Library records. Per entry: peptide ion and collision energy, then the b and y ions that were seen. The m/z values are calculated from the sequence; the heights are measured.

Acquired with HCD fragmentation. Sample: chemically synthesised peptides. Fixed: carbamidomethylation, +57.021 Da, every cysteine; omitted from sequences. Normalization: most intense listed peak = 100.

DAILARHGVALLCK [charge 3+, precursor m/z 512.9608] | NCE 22
[
147.113(12) = y1
187.071(13) = b2
300.155(15) = b3
307.143(3) = y2
389.222(6) = b7^2
413.239(7) = b4
417.733(6) = b8^2
449.252(22) = y8^2
467.267(6) = b9^2
502.785(4) = b10^2
533.312(5) = y4
559.327(5) = b11^2
562.821(29) = y10^2
604.349(14) = y5
615.870(3) = b12^2
619.364(100) = y11^2
675.906(37) = y12^2
695.885(6) = b13^2
760.439(5) = y7
897.497(3) = y8
]

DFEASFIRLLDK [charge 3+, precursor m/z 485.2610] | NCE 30
[
147.113(28) = y1
262.140(21) = y2
263.103(29) = b2
375.224(3) = y3
392.145(5) = b3
452.784(6) = y7^2
496.300(40) = y8^2
531.819(74) = y9^2
596.340(100) = y10^2
644.409(4) = y5
669.874(16) = y11^2
757.493(15) = y6
904.561(12) = y7
991.594(17) = y8
]

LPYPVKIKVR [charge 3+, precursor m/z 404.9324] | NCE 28
[
175.119(2) = y1
201.645(1) = y3^2
211.144(4) = b2
258.187(2) = y4^2
274.187(2) = y2
322.234(4) = y5^2
349.715(1) = b6^2
371.769(3) = y6^2
374.207(1) = b3
402.282(6) = y3
420.295(100) = y7^2
471.260(1) = b4
501.827(37) = y8^2
515.366(8) = y4
550.353(31) = y9^2
570.329(1) = b5
643.461(10) = y5
698.424(1) = b6
742.530(4) = y6
839.583(18) = y7
1002.646(1) = y8
]

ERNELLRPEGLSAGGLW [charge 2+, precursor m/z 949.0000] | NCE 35
[
205.097(85) = y1
286.151(31) = b2
318.181(37) = y2
400.194(23) = b3
504.783(15) = b8^2
529.237(41) = b4
569.304(52) = b9^2
642.321(22) = b5
697.873(10) = b12^2
755.405(30) = b6
790.413(27) = b15^2
846.955(27) = b16^2
884.479(100) = y16^2
911.506(13) = b7
986.494(32) = y10
1137.601(9) = b9
1142.595(17) = y11
1255.679(20) = y12
1368.763(37) = y13
1497.806(16) = y14
1611.849(33) = y15
]

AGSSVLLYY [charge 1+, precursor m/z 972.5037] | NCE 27
[
129.066(1) = b2
182.081(1) = y1
216.098(6) = b3
303.130(7) = b4
345.145(49) = y2
402.198(52) = b5
458.229(5) = y3
515.282(100) = b6
571.313(9) = y4
628.366(53) = b7
670.381(1) = y5
791.430(15) = b8
844.445(1) = y7
]

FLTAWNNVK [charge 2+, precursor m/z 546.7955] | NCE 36
[
147.113(15) = y1
246.181(9) = y2
261.160(46) = b2
330.677(1) = y5^2
360.224(29) = y3
362.207(9) = b3
366.195(1) = y6^2
474.267(45) = y4
660.346(64) = y5
731.383(40) = y6
832.431(100) = y7
945.515(8) = y8
]

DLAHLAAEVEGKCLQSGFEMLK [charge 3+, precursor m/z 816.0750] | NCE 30
[
147.113(65) = y1
229.118(41) = b2
260.197(29) = y2
300.155(10) = b3
391.237(26) = y3
437.214(100) = b4
520.280(8) = y4
550.298(77) = b5
621.336(55) = b6
670.839(6) = y11^2
692.373(31) = b7
697.840(20) = b13^2
699.349(39) = y12^2
724.370(22) = y6
754.382(7) = b14^2
763.871(9) = y13^2
811.402(70) = y7
813.405(26) = y14^2
818.412(8) = b15^2
821.415(70) = b8
877.926(11) = y15^2
890.438(8) = b17^2
913.445(33) = y16^2
920.484(44) = b9
939.460(35) = y8
948.963(97) = y17^2
963.973(8) = b18^2
1005.505(66) = y18^2
1028.494(29) = b19^2
1049.526(51) = b10
1052.544(50) = y9
1074.035(25) = y19^2
1106.548(26) = b11
1109.553(8) = y20^2
1212.575(67) = y10
1397.692(11) = y12
]

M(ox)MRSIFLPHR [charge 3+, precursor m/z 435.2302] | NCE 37
[
156.593(1) = y2^2
175.119(82) = y1
205.119(17) = y3^2
218.096(1) = b3^2
261.612(4) = b4^2
312.178(21) = y2
335.195(2) = y5^2
409.231(100) = y3
522.216(13) = b4
522.315(12) = y4
635.300(20) = b5
669.383(8) = y5
782.369(13) = b6
869.499(1) = y7
]

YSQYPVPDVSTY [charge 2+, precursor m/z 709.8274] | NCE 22
[
182.081(21) = y1
251.103(1) = b2
283.129(19) = y2
370.161(9) = y3
379.161(19) = b3
469.229(2) = y4
542.225(33) = b4
584.256(1) = y5
639.277(8) = b5
681.309(100) = y6
738.346(53) = b6
780.377(5) = y7
835.398(2) = b7
877.430(29) = y8
950.425(5) = b8
1040.494(3) = y9
1049.494(11) = b9
1136.526(8) = b10
1237.573(8) = b11
]

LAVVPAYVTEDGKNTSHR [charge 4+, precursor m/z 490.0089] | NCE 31
[
175.119(11) = y1
185.128(27) = b2
284.197(24) = b3
307.654(1) = y5^2
312.178(4) = y2
371.701(2) = y6^2
382.183(6) = y10^3
383.265(19) = b4
399.210(7) = y3
400.212(21) = y7^2
415.206(3) = y11^3
457.726(25) = y8^2
480.318(4) = b5
500.258(9) = y4
522.247(22) = y9^2
525.590(62) = y14^3
551.355(14) = b6
558.613(5) = y15^3
572.771(100) = y10^2
614.300(22) = y5
622.305(43) = y11^2
703.837(34) = y12^2
714.419(13) = b7
739.355(20) = y13^2
742.395(3) = y6
787.882(39) = y14^2
799.417(9) = y7
837.416(3) = y15^2
914.444(7) = y8
1043.486(3) = y9
1144.534(5) = y10
1243.603(1) = y11
]

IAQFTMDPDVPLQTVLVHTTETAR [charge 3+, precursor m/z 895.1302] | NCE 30
[
175.119(11) = y1
185.128(22) = b2
313.187(49) = b3
460.255(6) = b4
561.303(5) = b5
577.294(5) = y5
678.342(38) = y6
783.436(100) = y14^2
815.401(61) = y7
832.970(30) = y15^2
914.469(34) = y8
939.010(87) = y17^2
996.523(18) = y18^2
1027.553(41) = y9
1062.044(4) = y19^2
1112.568(17) = y20^2
1126.621(13) = y10
1186.102(5) = y21^2
1227.669(30) = y11
1468.812(6) = y13
1565.865(58) = y14
]